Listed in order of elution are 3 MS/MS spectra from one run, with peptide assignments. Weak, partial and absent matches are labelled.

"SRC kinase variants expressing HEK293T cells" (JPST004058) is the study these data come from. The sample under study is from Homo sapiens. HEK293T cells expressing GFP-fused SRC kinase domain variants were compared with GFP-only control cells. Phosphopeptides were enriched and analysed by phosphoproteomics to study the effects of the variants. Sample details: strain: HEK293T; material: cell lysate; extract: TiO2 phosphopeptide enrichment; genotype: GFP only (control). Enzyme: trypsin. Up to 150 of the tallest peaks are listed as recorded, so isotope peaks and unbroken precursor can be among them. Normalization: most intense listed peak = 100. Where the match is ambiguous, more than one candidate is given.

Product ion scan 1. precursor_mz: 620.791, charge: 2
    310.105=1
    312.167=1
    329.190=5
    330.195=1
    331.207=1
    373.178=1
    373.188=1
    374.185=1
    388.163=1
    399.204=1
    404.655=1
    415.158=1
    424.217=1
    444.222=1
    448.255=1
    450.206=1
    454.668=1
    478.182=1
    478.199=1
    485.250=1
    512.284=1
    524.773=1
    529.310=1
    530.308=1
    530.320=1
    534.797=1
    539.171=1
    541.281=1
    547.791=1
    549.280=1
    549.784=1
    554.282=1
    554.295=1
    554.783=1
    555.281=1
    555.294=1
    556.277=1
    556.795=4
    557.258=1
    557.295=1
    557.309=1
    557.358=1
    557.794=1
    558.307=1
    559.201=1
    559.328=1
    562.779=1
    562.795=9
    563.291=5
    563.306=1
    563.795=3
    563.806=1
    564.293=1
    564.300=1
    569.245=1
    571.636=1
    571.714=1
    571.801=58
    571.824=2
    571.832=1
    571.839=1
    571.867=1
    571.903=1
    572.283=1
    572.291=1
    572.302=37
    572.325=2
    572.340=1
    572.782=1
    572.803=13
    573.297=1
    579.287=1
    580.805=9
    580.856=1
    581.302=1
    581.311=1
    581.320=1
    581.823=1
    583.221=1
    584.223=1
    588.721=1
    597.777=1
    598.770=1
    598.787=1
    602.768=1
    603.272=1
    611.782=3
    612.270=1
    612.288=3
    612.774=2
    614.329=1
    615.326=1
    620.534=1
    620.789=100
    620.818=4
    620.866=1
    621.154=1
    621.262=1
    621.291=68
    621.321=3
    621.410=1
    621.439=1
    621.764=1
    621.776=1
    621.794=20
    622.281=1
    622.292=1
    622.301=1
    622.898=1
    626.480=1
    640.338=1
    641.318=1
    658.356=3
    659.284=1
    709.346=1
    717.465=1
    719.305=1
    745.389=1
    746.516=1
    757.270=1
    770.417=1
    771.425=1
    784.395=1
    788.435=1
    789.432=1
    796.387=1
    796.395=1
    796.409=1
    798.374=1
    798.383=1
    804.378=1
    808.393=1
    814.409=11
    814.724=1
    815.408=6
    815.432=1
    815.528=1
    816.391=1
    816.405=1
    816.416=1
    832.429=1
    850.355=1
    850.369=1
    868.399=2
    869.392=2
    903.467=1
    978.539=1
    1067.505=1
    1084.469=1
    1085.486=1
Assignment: RTDALTSS[+79.9663]PGR (0.80); else RTDALTS[+79.9663]SPGR (0.20)
Positional isomers that this scan does not fully resolve.
Protein match: DNA replication licensing factor MCM2 (MCM2, P49736)
Ion assignments under the best match: 312.167: y3-NH3+ | 329.190: y3+ | 330.195: y3+ isotope | 373.178: b3+ | 444.222: b4+ | 478.182: y4-H2O+ | 485.250: y5-H3PO4+ | 529.310: a5+ | 557.309: b5+ | 571.801: precursor-H3PO4++ | 583.221: y5+ | 611.782: precursor-H2O++ | 612.270: precursor-NH3++ | 612.288: precursor-H2O++ isotope | 620.789: precursor++ | 640.338: b6-H2O+ | 641.318: b6-NH3+ | 658.356: b6+ | 745.389: b7+ | 770.417: y8-H3PO4+ | 814.409: b8-H3PO4+ | 815.408: b8-H3PO4+ isotope | 850.369: y8-H2O+ | 868.399: y8+ | 1084.469: y10+

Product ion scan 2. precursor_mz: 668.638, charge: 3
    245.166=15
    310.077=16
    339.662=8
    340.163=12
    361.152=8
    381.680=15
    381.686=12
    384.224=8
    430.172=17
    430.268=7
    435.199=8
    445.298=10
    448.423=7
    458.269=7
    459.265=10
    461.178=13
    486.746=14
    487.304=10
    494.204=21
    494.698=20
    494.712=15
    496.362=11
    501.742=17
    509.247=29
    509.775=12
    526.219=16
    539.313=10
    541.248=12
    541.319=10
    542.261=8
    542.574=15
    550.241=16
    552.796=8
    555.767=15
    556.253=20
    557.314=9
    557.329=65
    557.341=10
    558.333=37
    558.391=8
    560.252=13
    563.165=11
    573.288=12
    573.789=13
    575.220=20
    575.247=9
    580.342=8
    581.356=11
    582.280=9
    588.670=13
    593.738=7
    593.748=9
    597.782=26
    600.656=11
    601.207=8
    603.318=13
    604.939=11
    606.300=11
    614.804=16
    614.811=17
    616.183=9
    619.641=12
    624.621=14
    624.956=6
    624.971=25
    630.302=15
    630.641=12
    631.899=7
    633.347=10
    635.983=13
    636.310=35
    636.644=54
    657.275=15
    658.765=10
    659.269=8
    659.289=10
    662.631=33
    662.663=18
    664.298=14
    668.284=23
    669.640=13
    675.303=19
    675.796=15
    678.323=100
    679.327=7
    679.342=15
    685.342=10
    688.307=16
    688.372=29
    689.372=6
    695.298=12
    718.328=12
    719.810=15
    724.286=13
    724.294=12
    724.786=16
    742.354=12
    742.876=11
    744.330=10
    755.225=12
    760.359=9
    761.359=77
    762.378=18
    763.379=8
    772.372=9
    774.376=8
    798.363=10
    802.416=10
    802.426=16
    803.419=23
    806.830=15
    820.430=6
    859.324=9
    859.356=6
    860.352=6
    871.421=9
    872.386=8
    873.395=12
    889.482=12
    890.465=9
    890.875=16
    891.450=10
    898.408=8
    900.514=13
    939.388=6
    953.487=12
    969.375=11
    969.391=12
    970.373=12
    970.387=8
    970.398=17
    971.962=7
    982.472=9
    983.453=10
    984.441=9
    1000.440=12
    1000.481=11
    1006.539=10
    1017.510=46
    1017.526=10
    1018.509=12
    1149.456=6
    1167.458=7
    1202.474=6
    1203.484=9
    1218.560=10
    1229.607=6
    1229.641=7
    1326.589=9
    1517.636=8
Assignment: KTEVVMNSQQT[+79.9663]PVGT[+79.9663]PK (0.90)
Intensity explained: 35% | Bond coverage: 7 of 16 | Protein match: Paralemmin-1 (PALM, O75781)
Ion assignments: 339.662: y6++ | 384.224: y4-H3PO4+ | 430.172: y7++ | 430.268: a4+ | 458.269: b4+ | 494.204: y8++ | 509.247: b9++ | 539.313: b5-H2O+ | 557.329: b5+ | 558.333: b5+ isotope | 573.288: b10++ | 573.789: b10++ isotope | 580.342: y6-H3PO4+ | 614.804: b11-H3PO4++ | 635.983: precursor-H3PO4+++ | 658.765: y11++ | 659.269: y11++ isotope | 662.631: precursor-H2O+++ | 675.303: y12-H3PO4++ | 678.323: y6+ | 679.327: y6+ isotope | 688.372: b6+ | 689.372: b6+ isotope | 724.286: y12++ | 724.786: y12++ isotope | 761.359: y7-H3PO4+ | 774.376: y14-H3PO4++ | 802.416: b7+ | 859.324: y7+ | 871.421: b8-H2O+ | 969.391: y8-H2O+ | 970.373: y8-NH3+ | 970.387: y8-H2O+ isotope | 1000.481: b9-NH3+ | 1017.510: b9+ | 1018.509: b9+ isotope | 1202.474: y10+ | 1218.560: y11-H3PO4+ | 1326.589: b11+

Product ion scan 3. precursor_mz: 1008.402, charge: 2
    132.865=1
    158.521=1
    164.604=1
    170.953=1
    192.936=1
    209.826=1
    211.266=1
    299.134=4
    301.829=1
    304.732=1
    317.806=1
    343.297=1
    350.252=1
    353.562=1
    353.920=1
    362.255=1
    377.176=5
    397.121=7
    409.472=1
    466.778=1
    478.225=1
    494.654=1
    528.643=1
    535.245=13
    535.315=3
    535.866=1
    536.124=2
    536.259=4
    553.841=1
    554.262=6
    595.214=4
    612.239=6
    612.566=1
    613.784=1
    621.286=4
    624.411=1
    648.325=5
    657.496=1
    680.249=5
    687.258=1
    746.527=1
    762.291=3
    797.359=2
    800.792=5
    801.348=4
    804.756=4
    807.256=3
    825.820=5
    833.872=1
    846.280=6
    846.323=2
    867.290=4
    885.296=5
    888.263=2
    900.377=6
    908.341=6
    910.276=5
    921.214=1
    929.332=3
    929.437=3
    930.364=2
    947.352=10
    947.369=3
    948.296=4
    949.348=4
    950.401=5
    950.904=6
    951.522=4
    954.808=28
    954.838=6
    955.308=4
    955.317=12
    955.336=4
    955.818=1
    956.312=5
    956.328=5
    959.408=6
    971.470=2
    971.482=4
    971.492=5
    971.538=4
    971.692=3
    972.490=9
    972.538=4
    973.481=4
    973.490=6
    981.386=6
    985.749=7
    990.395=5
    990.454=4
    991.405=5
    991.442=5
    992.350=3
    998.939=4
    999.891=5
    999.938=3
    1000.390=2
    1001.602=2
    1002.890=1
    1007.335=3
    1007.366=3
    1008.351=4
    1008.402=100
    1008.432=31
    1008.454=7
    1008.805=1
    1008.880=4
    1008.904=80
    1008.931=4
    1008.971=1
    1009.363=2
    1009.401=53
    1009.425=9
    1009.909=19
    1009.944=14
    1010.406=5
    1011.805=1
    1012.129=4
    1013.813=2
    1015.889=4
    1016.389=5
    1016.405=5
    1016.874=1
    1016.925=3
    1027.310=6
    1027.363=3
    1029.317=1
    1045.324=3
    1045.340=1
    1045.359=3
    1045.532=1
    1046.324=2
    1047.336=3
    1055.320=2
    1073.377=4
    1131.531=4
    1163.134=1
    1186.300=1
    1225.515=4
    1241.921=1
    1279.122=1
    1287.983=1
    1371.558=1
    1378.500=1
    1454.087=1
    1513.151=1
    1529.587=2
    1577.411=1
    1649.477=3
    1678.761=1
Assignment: ASSAGES[+79.9663]NTC[+57.0215]PPEIGTSDR (0.65); else ASS[+79.9663]AGESNTC[+57.0215]PPEIGTSDR (0.10); else AS[+79.9663]SAGESNTC[+57.0215]PPEIGTSDR (0.05); else ASSAGESNT[+79.9663]C[+57.0215]PPEIGTSDR (0.05)
Positional isomers that this scan does not fully resolve.
Protein match: Pleckstrin homology domain-containing family G member 1 (PLEKHG1, Q9ULL1)
Ion assignments under the best match: 299.134: b4-H2O+ | 377.176: y3+ | 478.225: y4+ | 535.245: y5+ | 648.325: y6+ | 801.348: y15-H3PO4++ | 867.290: b9-H2O+ | 885.296: b9+ | 947.352: b10-H3PO4+ | 959.408: precursor-H3PO4++ | 971.482: y9+ | 999.891: precursor-NH3++ | 1000.390: precursor-NH3++ isotope | 1008.402: precursor++ | 1027.310: b10-H2O+ | 1045.324: b10+